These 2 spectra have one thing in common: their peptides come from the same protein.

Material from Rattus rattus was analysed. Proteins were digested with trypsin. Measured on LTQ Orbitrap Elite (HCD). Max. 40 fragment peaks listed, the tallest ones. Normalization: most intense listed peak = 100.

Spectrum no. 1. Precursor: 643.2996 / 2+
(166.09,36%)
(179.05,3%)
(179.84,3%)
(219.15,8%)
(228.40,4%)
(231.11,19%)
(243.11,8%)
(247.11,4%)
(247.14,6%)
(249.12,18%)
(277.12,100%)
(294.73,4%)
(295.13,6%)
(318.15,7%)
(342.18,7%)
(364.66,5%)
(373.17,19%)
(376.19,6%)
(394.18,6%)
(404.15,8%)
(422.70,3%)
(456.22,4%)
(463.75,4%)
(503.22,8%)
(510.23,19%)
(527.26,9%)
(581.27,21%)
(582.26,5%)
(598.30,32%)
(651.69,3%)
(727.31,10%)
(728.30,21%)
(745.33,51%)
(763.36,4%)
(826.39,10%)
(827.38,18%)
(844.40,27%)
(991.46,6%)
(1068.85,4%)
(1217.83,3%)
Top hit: QNVNAAM(+15.99)VFEF (near certain, 99%)
Explained peaks: 166.09 (y1); 219.15 (internal VF-CO); 243.11 (b2); 247.11 (internal M(+15.99)V); 247.14 (internal VF); 277.12 (y2-H2O); 295.13 (y2); 318.15 (internal AM(+15.99)V); 342.18 (b3); 376.19 (internal VFE); 394.18 (internal M(+15.99)VF); 456.22 (b4); 510.23 (b5-NH3); 527.26 (b5); 581.27 (b6-NH3); 598.30 (b6); 727.31 (b7-H2O); 728.30 (b7-NH3); 745.33 (b7); 826.39 (b8-H2O); 827.38 (b8-NH3); 844.40 (b8); 991.46 (b9)

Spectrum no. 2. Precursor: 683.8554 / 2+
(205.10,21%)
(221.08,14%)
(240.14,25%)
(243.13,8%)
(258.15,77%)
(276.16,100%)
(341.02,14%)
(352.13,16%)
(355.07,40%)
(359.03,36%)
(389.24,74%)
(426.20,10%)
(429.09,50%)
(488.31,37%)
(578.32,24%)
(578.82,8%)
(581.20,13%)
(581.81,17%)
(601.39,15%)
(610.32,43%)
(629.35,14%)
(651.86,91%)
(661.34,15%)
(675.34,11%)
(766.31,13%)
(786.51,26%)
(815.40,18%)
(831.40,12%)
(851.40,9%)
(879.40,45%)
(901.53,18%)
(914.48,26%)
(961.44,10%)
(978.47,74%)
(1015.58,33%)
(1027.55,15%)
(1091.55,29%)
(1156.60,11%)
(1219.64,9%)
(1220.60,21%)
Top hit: FGM(+15.99)NDK(+57.02)IVIEK (very likely, 90%)
Explained peaks: 205.10 (b2); 243.13 (internal IE); 258.15 (y2-H2O); 276.16 (y2); 352.13 (b3); 389.24 (y3); 488.31 (y4); 578.32 (y10-CH4SO²⁺); 581.20 (b5); 581.81 (y9²⁺); 601.39 (y5); 610.32 (y10²⁺); 651.86 (p-CH4SO²⁺); 675.34 (p-NH3²⁺); 766.31 (b6); 786.51 (y6); 815.40 (b7-CH4SO); 879.40 (b7); 901.53 (y7); 914.48 (b8-CH4SO); 961.44 (b8-NH3); 978.47 (b8); 1015.58 (y8); 1027.55 (b9-CH4SO); 1091.55 (b9); 1156.60 (b10-CH4SO); 1219.64 (y10); 1220.60 (b10)

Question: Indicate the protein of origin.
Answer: AP-2 complex subunit mu (Ap2m1, P84092, Rattus norvegicus).

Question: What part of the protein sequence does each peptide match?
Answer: QNVNAAMVFEF (71-81), FGMNDKIVIEK (214-224).

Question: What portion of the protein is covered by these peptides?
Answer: covered=22; length=435 residues; coverage=5%